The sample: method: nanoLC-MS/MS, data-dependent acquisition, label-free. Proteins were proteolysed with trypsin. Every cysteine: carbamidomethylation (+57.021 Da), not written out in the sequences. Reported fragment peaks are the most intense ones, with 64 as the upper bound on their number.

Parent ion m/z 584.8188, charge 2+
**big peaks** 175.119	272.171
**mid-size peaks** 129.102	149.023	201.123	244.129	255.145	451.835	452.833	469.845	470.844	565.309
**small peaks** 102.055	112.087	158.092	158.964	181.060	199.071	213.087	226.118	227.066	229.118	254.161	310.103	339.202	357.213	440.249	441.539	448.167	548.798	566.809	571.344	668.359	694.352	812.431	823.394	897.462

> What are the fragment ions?
175.119 y1 +R, 272.171 y2 +P, 812.431 y7, 244.129 b2 +KD, 357.213 b3 +L, 571.344 b5 +TL, 897.462 b8 +NPD, 158.092 y1-NH3, 254.161 y2-H2O, 255.145 y2-NH3, 694.352 y6-NH3, 226.118 b2-H2O, 339.202 b3-H2O, 440.249 b4-H2O, 668.359 b6-NH3, 201.123 internal-DL-CO, 213.087 internal-PD, 229.118 internal-DL, 112.087 Imm-R-NH3

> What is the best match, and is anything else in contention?
KDLTLNPDPR (confidence 99%)